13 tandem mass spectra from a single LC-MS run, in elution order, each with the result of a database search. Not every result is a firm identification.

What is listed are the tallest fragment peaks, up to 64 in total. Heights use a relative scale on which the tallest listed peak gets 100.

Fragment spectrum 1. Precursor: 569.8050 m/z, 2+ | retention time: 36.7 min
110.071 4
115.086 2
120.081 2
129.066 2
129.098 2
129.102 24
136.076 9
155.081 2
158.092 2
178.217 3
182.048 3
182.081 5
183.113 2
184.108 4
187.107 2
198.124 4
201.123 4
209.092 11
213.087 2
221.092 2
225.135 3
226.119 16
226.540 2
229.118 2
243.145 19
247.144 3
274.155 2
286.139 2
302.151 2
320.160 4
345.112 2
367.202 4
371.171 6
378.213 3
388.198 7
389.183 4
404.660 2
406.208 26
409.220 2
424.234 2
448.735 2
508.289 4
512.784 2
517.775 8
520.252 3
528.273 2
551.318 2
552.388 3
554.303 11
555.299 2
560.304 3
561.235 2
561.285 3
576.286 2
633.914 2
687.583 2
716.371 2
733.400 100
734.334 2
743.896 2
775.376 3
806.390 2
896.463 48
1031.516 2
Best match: NKYPQVRAY - 0.99
Peak annotations:
mz,ion
733.400,y6
896.463,y7
406.208,b3
243.145,b2
226.119,b2-NH3
136.076,immonium Y
388.198,b3-H2O
182.081,y1
389.183,b3-NH3
367.202,y6^2
508.289,y4
561.285,p-NH3^2
225.135,b2-H2O
378.213,a3
512.784,y8^2
409.220,y3
448.735,y7^2
716.371,y6-NH3

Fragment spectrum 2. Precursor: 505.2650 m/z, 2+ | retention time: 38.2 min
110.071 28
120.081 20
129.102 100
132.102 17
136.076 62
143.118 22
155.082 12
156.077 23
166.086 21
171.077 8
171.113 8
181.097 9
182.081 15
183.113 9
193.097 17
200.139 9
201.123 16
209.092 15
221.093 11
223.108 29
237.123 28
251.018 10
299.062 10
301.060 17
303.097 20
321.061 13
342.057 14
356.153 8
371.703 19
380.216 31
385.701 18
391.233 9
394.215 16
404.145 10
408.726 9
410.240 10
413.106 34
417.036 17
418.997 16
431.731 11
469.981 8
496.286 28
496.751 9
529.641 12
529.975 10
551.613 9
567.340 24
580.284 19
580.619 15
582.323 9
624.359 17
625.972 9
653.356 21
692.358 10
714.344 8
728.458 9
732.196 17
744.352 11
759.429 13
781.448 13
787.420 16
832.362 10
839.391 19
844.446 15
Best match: RKGPQGYGF - 0.98
Peak annotations:
mz,ion
136.076,immonium Y
223.108,y2
567.340,b5
166.086,y1
120.081,immonium F
385.701,b7-NH3^2
624.359,b6
394.215,b7^2
787.420,b7
844.446,b8
759.429,a7
496.751,p-NH3^2

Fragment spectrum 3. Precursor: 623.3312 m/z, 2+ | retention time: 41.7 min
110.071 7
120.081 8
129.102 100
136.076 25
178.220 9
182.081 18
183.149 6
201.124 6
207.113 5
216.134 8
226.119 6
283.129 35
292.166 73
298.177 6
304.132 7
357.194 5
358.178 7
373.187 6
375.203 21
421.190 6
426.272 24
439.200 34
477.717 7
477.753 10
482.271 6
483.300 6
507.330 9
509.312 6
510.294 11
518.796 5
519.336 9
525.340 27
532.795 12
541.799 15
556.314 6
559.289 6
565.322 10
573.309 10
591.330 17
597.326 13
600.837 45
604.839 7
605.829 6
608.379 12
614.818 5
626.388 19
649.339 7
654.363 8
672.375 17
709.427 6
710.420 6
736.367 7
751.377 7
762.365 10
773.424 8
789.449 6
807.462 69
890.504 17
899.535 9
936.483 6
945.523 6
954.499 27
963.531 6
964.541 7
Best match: YKM(ox)PLSKVTY - 0.99
Peak annotations:
mz,ion
292.166,b2
807.462,y7
283.129,y2
439.200,b3
525.340,internal PLSKV
954.499,y8
136.076,immonium Y
426.272,internal PLSK
375.203,b3-CH4SO
626.388,internal PLSKVT
182.081,y1
591.330,p-CH4SO^2
890.504,y8-CH4SO
672.375,b6-CH4SO
541.799,y9^2
597.326,y5
532.795,b9^2
510.294,y4
477.753,y8^2
899.535,b8-CH4SO
216.134,internal SK
964.541,b8 M+1
358.178,internal M(ox)PL
649.339,b5
736.367,b6
201.124,internal LS
963.531,b8
482.271,b8^2
298.177,internal PLS
936.483,y8-H2O
789.449,y7-H2O
945.523,b8-H2O
421.190,b3-H2O
614.818,p-NH3^2

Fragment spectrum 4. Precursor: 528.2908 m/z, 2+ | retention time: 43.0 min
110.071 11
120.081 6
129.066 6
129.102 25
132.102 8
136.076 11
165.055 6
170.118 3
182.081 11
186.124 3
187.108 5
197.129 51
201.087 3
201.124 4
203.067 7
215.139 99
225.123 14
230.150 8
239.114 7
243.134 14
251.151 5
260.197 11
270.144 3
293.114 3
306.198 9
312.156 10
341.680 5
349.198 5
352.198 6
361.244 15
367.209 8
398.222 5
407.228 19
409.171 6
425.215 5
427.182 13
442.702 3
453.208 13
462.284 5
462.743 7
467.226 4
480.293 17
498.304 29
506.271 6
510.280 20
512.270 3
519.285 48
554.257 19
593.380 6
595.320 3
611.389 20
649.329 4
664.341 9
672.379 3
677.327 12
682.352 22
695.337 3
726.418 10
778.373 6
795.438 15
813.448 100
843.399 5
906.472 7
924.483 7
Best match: EISDIHTKL - 0.99
Peak annotations:
mz,ion
813.448,y7
215.139,a2
519.285,p-H2O^2
498.304,y4
611.389,y5
407.228,y7^2
480.293,y4-H2O
795.438,y7-H2O
361.244,y3
225.123,b2-H2O
243.134,b2
427.182,b4-H2O
453.208,internal SDIH
677.327,b6-H2O
260.197,y2
110.071,immonium H
726.418,y6
312.156,b3-H2O
306.198,y5^2
230.150,internal TK
132.102,y1
367.209,internal HTK
924.483,b8
462.743,b8^2
203.067,internal SD
906.472,b8-H2O
239.114,internal HT
778.373,b7-H2O
593.380,y5-H2O
352.198,internal IHT
398.222,y7-H2O^2
349.198,internal HTK-H2O
251.151,internal IH
467.226,internal DIHT
201.124,internal IS
695.337,b6

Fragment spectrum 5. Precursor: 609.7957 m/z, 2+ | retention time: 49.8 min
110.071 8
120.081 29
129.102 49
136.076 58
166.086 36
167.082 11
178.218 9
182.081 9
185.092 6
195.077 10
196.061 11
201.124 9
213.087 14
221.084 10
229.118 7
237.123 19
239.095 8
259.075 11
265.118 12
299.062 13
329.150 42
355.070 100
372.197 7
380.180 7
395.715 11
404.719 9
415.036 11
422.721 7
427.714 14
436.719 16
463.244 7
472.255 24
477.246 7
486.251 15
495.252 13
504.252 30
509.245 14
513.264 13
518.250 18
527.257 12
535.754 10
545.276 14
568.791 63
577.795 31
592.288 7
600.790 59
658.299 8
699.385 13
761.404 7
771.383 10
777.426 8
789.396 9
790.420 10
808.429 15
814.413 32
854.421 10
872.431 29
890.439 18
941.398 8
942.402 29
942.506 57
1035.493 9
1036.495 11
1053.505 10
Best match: EM(ox)KDRITYF - 0.99
Peak annotations:
mz,ion
600.790,p-H2O^2
136.076,immonium Y
942.506,y7
329.150,y2
166.086,y1
814.413,y6
577.795,p-CH4SO^2
120.081,immonium F
872.431,b7-H2O
237.123,internal TY-CO
518.250,b8-H2O^2
890.439,b7
436.719,b7-H2O^2
213.087,b2-CH4SO
545.276,y8^2
699.385,y5
265.118,internal TY
527.257,b8^2
259.075,b2-H2O
1053.505,b8
771.383,b6-H2O
789.396,b6
1035.493,b8-H2O
658.299,b5-H2O
761.404,a6
463.244,y7-NH3^2

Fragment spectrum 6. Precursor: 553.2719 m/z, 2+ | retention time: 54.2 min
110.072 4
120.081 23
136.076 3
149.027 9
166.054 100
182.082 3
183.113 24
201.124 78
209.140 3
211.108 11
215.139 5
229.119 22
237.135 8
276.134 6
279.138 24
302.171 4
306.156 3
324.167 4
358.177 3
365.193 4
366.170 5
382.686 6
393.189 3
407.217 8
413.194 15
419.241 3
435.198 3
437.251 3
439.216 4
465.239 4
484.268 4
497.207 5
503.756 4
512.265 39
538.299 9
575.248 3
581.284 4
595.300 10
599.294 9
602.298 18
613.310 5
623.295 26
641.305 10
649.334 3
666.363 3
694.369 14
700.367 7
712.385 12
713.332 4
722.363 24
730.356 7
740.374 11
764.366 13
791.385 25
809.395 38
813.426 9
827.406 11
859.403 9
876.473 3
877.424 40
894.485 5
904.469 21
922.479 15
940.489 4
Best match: EVFQHVSLM(ox) - 0.99
Peak annotations:
mz,ion
166.054,y1
201.124,a2
877.424,y7
512.265,internal VFQH
809.395,b7-H2O
623.295,b5-H2O
279.138,y2
722.363,b6-H2O
120.081,immonium F
229.119,b2
602.298,y5
413.194,internal FQH
922.479,b8-H2O
827.406,b7
740.374,b6
211.108,b2-H2O
641.305,b5
813.426,y7-CH4SO
538.299,y5-CH4SO
407.217,y7-CH4SO^2
237.135,internal HV
730.356,y6
276.134,internal FQ
366.170,y3
215.139,y2-CH4SO
613.310,a5
940.489,b8
439.216,y7^2
110.072,immonium H
324.167,internal HVS
713.332,y6-NH3
465.239,y4
365.193,internal QHV
302.171,y3-CH4SO
358.177,b3-H2O
437.251,internal HVSL
306.156,internal HVS-H2O
209.140,internal HV-CO

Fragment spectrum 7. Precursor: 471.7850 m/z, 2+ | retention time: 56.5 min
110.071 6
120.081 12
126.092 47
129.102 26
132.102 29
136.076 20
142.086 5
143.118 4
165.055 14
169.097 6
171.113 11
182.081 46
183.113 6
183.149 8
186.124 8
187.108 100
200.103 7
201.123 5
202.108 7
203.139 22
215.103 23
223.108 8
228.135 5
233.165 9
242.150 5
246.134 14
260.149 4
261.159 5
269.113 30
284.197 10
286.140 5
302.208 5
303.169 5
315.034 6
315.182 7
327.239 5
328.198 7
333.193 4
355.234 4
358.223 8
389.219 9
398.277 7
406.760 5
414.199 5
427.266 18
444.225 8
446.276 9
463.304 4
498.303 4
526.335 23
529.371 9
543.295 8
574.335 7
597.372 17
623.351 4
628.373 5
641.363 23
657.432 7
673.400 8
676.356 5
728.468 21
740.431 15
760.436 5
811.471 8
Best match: DVAQKVVAL - 0.99
Peak annotations:
mz,ion
187.108,a2
132.102,y1
215.103,b2
641.363,b6
203.139,y2
728.468,y7
427.266,internal VAQK
740.431,b7
284.197,y3-H2O
529.371,y5
811.471,b8
657.432,y6
398.277,internal KVVA
328.198,internal AQK
414.199,b4
327.239,internal KVV
286.140,b3
302.208,y3
623.351,b6-H2O

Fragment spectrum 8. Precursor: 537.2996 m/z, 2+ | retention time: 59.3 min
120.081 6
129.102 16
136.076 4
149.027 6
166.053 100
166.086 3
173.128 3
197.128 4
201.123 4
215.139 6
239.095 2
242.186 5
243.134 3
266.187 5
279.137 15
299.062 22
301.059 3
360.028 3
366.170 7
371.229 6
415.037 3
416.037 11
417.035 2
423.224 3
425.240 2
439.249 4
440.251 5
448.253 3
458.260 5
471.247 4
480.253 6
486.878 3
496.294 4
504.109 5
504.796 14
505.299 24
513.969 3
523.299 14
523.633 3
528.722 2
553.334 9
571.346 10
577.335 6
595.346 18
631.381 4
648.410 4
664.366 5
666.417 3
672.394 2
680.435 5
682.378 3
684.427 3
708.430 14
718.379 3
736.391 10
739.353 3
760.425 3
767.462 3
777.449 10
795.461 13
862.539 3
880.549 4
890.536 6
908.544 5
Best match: (pyro)-QLKILTDIM(ox) - 0.70; alternatively (pyro)-QLIKLTDIM(ox) - 0.10; alternatively GDVLLPLSLM(ox) - 0.05; alternatively none of these - 0.15
Peak annotations under the best match:
mz,ion
166.053,y1
505.299,p-CH4SO^2
279.137,y2
795.461,b7
777.449,b7-H2O
215.139,y2-CH4SO
890.536,b8-H2O
908.544,b8
680.435,b6
197.128,a2
880.549,a8
767.462,a7
425.240,y7^2

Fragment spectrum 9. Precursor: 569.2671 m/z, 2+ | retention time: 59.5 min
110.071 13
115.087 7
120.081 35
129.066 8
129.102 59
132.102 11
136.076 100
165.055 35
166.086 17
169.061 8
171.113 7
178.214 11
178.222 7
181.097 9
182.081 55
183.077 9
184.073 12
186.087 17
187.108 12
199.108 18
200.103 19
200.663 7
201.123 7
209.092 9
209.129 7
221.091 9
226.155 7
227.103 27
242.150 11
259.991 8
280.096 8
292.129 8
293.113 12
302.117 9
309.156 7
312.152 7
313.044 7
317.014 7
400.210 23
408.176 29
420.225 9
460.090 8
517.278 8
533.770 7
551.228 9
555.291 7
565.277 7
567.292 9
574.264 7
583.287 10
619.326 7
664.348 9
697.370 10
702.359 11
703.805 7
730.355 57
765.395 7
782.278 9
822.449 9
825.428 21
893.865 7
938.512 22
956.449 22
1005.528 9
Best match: YGAKYFPEY - 0.99
Peak annotations:
mz,ion
136.076,immonium Y
730.355,b6
182.081,y1
120.081,immonium F
408.176,y3
956.449,b8
293.113,y2-H2O
702.359,a6
583.287,b5
420.225,b4
221.091,b2
292.129,b3
555.291,a5
565.277,b5-H2O

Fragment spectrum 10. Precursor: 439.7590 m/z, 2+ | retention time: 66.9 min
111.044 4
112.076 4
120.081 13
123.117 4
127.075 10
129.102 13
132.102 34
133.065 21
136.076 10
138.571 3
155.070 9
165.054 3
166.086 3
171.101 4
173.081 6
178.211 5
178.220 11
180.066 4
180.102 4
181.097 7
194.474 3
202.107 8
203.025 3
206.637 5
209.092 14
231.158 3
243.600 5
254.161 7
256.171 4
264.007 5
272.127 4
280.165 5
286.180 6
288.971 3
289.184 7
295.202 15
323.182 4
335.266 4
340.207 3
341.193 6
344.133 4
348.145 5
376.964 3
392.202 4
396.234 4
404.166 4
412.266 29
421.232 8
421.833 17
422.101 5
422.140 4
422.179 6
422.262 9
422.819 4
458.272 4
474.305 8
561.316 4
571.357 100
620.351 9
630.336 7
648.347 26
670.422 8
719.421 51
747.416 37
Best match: (pyro)-QPVPRSVL - 0.99
Peak annotations:
mz,ion
571.357,y5
719.421,a7
747.416,b7
132.102,y1
648.347,b6
209.092,b2
620.351,a6
670.422,y6
474.305,y4
630.336,b6-H2O
181.097,a2
286.180,y5^2
341.193,internal PRS
280.165,a3
561.316,b5
323.182,internal PRS-H2O

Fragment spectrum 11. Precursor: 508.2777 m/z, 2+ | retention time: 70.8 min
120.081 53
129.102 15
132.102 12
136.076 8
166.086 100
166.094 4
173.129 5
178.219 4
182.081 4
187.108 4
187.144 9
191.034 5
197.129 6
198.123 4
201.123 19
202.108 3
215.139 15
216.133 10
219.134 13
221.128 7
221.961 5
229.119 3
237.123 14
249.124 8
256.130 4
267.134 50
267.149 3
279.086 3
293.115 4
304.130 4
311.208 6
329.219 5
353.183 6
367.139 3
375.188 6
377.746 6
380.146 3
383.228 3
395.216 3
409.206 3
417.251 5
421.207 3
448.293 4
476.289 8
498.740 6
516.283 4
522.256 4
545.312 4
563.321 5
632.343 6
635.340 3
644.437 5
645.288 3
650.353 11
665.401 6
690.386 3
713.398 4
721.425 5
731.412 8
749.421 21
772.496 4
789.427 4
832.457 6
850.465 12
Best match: SKLFSSVTF - 0.99
Peak annotations:
mz,ion
166.086,y1
120.081,immonium F
267.134,y2
749.421,b7
201.123,internal VT
850.465,b8
650.353,b6
216.133,b2
731.412,b7-H2O
476.289,b4
249.124,y2-H2O
832.457,b8-H2O
311.208,b3-H2O
375.188,internal SSVT
632.343,b6-H2O
721.425,a7
563.321,b5
173.129,internal VT-CO
329.219,b3
198.123,b2-H2O
545.312,b5-H2O
522.256,y5-H2O
187.108,internal SV
448.293,a4
421.207,internal FSSV

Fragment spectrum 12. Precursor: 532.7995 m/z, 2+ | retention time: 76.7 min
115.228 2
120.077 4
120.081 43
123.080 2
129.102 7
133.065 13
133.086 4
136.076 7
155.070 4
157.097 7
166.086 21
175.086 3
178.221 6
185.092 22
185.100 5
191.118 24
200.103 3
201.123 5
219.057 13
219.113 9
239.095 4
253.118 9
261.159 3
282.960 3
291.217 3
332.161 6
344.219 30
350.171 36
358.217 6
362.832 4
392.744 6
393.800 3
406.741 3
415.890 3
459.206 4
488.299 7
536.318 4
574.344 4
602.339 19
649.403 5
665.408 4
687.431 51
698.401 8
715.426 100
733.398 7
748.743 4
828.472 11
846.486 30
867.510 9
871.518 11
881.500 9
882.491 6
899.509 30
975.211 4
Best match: AFLRNLPSF - 0.99
Peak annotations:
mz,ion
715.426,b6
687.431,a6
120.081,immonium F
350.171,y3
899.509,b8
846.486,y7
191.118,a2
185.092,internal PS
166.086,y1
602.339,b5
871.518,a8
828.472,y7-H2O
253.118,y2
219.113,b2
881.500,b8-H2O
698.401,b6-NH3
488.299,b4
733.398,y6
157.097,internal PS-CO
882.491,b8-NH3
358.217,b6^2
332.161,y3-H2O
574.344,a5
406.741,b7^2
261.159,internal FL

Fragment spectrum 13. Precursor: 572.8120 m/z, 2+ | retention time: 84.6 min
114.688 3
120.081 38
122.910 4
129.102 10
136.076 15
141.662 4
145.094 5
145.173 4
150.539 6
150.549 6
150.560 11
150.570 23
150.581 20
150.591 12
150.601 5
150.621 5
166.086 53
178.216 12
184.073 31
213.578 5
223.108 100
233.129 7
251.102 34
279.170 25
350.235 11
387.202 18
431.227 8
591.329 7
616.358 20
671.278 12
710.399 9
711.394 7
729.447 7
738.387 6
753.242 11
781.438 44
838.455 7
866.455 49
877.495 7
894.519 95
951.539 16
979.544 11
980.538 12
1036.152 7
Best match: SYLARFQLF - 0.99
Peak annotations:
mz,ion
223.108,a2
894.519,y7
166.086,y1
866.455,b7
781.438,y6
120.081,immonium F
251.102,b2
279.170,y2
951.539,a8
136.076,immonium Y
979.544,b8
710.399,y5
591.329,b5
877.495,y7-NH3
838.455,a7
738.387,b6

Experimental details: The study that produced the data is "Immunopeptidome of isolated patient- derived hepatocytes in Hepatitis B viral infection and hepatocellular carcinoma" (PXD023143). In terms of species, the sample is from Homo sapiens. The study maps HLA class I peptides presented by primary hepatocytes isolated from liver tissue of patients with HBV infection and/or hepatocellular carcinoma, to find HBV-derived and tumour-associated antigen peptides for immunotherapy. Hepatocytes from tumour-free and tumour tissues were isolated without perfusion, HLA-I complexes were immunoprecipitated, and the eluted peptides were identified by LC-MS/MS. The sample: extract: HLA-I bound peptides (immunoprecipitation). Was there a digestion step? No, the peptides were measured without protease treatment. Fragment spectra were generated by HCD and measured on Orbitrap Fusion Lumos.